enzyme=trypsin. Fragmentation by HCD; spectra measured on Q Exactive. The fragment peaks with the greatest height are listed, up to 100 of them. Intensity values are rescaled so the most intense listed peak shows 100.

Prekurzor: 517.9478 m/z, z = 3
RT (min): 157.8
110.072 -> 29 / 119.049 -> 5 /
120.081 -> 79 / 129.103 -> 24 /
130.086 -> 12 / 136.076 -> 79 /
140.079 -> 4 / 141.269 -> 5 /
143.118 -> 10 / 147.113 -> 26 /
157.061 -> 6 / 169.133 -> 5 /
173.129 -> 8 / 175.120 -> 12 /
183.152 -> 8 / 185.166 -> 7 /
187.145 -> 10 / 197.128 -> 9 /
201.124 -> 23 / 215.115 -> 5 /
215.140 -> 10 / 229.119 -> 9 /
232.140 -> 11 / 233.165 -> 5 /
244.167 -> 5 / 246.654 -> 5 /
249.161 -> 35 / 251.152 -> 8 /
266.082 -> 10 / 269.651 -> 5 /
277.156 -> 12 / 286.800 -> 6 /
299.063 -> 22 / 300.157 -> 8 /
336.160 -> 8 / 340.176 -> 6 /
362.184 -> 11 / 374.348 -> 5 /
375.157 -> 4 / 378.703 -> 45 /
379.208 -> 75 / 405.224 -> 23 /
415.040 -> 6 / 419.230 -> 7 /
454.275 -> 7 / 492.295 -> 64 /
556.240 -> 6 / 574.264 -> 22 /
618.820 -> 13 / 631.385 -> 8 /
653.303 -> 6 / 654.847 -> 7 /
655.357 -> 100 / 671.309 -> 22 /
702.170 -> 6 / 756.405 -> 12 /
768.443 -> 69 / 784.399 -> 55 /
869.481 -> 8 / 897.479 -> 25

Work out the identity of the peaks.
  655.357 y(5)+
  136.076 imm(Y)
  120.081 imm(F)
  379.208 y(3)+
  768.443 y(6)+
  492.295 y(4)+
  784.399 b(7)+
  249.161 internal-LY-CO
  897.479 b(8)+
  671.309 b(6)+
  574.264 b(5)+
  175.120 y(1)+
  277.156 internal-LY
  756.405 a(7)+
  362.184 y(3)-NH3+
  232.140 y(2)+
  869.481 a(8)+
  336.160 b(6)++
  556.240 b(5)-H2O+
  653.303 b(6)-H2O+
  157.061 b(2)-H2O+
  246.654 y(4)++
  215.115 y(2)-NH3+

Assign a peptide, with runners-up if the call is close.
SSQRDPILYLFGR (confidence 99%)